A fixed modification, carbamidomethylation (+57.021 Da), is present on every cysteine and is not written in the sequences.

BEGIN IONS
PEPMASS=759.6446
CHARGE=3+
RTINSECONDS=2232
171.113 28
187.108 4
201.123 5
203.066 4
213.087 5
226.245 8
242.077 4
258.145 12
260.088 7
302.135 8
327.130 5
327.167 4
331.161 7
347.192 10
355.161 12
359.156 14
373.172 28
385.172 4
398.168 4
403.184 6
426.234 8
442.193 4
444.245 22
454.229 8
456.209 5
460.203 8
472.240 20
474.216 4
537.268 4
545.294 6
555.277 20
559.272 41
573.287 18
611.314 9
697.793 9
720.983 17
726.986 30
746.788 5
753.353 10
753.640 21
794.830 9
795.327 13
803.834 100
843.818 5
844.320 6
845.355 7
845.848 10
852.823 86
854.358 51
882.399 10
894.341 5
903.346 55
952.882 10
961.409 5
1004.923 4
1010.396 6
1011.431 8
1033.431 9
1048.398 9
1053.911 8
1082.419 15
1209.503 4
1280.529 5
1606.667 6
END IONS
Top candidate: LGSDVTPDNAS(ph)EEEGHPDAEK
Confidence: 0.98
Competing matches: none in contention
Molecular formula: C89H138N25O43P
Theoretical neutral mass: 2275.9118 Da
Precursor mass error: +0.1 ppm
Backbone bonds with an ion: 12 of 20
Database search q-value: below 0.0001
Observed mass: 2275.912 Da
Order not fixed by the main ion series: P7-D8, N9-E12, G15-H16, P17-D18, A19-K21
Assigned peaks: 171.113 [b2], 201.123 [internal-VT], 203.066 [internal-SD], 213.087 [internal-PD], 242.077 [internal-GSD-H2O], 258.145 [b3], 260.088 [internal-GSD], 302.135 [internal-SDV], 327.130 [internal-PDN], 347.192 [y3], 355.161 [b4-H2O], 359.156 [internal-GSDV], 373.172 [b4], 398.168 [internal-PDNA], 403.184 [internal-SDVT], 444.245 [a5], 454.229 [b5-H2O], 472.240 [b5], 545.294 [a6], 555.277 [b6-H2O], 559.272 [y5], 573.287 [b6], 697.793 [y13-H3PO4 2+], 726.986 [p-H3PO4 3+], 746.788 [y13 2+], 753.353 [y7], 753.640 [p-H2O 3+], 803.834 [y15-H3PO4 2+], 843.818 [y15-H2O 2+], 844.320 [y15-H2O 2+ iso1], 852.823 [y15 2+], 854.358 [y16-H3PO4 2+], 882.399 [y8], 894.341 [y16-H2O 2+], 903.346 [y16 2+], 952.882 [y17 2+], 961.409 [y18-H3PO4 2+], 1004.923 [y19-H3PO4 2+], 1010.396 [y18 2+], 1011.431 [y9], 1033.431 [y20-H3PO4 2+], 1053.911 [y19 2+], 1082.419 [y20 2+], 1209.503 [y11-H3PO4], 1280.529 [y12-H3PO4], 1606.667 [y15-H3PO4]

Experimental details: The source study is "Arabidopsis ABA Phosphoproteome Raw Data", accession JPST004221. Sample species: Arabidopsis thaliana. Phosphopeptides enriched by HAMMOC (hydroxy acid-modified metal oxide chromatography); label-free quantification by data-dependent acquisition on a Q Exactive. Experimental condition: strain: Col-0; genotype: wild type; material: root; treatment: abscisic acid (ABA); dose: 50 µM; time: 0 min; extract: phosphopeptide enrichment (HAMMOC). Proteolysis was carried out with trypsin. Which instrument and fragmentation? Q Exactive and HCD.